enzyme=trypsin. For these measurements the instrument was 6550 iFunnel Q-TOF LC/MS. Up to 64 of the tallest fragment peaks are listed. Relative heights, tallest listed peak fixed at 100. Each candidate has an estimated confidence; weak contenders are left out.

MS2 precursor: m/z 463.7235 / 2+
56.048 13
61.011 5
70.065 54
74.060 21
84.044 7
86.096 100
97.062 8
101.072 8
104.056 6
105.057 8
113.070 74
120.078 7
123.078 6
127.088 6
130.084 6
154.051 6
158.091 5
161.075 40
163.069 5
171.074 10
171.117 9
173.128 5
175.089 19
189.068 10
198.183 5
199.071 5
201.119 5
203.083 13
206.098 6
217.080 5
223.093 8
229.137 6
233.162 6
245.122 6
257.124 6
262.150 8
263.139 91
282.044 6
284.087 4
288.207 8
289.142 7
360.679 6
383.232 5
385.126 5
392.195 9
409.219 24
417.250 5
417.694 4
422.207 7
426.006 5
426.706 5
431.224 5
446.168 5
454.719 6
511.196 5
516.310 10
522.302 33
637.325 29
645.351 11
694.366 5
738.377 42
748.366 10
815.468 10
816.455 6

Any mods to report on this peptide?
No, none.

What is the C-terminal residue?
It is arginine (R).

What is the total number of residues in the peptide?
The peptide is 8 residues long.

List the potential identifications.
GMTDLFSR
Match confidence: 99%

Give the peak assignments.
262.150 → y2
409.219 → y3
522.302 → y4
637.325 → y5
738.377 → y6
189.068 → b2
158.091 → y1-NH3
245.122 → y2-NH3
392.195 → y3-NH3
161.075 → a2
454.719 → precursor-H2O++
74.060 → Imm-T
86.096 → Imm-L/I
120.078 → Imm-F